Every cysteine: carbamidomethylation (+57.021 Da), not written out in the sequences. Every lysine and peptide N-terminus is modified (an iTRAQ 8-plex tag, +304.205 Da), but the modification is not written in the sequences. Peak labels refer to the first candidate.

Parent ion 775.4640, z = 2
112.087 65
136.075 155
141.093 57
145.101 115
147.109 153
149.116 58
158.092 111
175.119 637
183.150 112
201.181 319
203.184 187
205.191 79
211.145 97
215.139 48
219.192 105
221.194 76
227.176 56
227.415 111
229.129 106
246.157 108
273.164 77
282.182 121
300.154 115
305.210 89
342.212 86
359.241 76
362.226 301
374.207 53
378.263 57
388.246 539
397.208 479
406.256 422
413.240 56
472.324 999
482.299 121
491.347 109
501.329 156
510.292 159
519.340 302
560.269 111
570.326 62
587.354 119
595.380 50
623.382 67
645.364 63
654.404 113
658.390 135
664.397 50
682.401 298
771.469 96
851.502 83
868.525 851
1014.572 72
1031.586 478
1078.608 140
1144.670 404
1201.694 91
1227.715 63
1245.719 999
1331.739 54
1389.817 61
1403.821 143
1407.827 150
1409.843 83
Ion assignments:
mz,ion
175.12,y1
246.16,y2
359.24,y3
472.32,y4
587.35,y5
658.39,y6
771.47,y7
868.53,y8
1031.59,y9
1144.67,y10
406.26,b1
519.34,b2
682.40,b3
1078.61,b7
158.09,y1-NH3
229.13,y2-NH3
342.21,y3-NH3
570.33,y5-NH3
851.50,y8-NH3
1014.57,y9-NH3
501.33,b2-H2O
664.40,b3-H2O
378.26,a1
491.35,a2
654.40,a3
183.15,int(PL-CO)
211.15,int(PL)
227.18,int(LL)
282.18,int(PLA)
300.15,int(LAD)
374.21,int(IYP)
397.21,int(PLAD)
413.24,int(LADL)
510.29,int(PLADL)
112.09,immonium R-NH3
136.08,immonium Y
305.21,cleaved tag
Best hit: TIYPLADLLAR (0.99)
Modified residues: only the fixed ones | Calculated mass: 1548.9182 Da | Matched intensity: 64% | Bond coverage: 10 of 10 | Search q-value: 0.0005 | Observed mass: 1548.913 Da | Order not fixed by the main ion series: none

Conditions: The sample was prepared from Capra hircus. Sample conditions: strain: Anhui white goat; material: ovary; itraq mix: prepubertal and pubertal ovaries. The enzyme used for digestion was trypsin. Instrument = Q Exactive HF.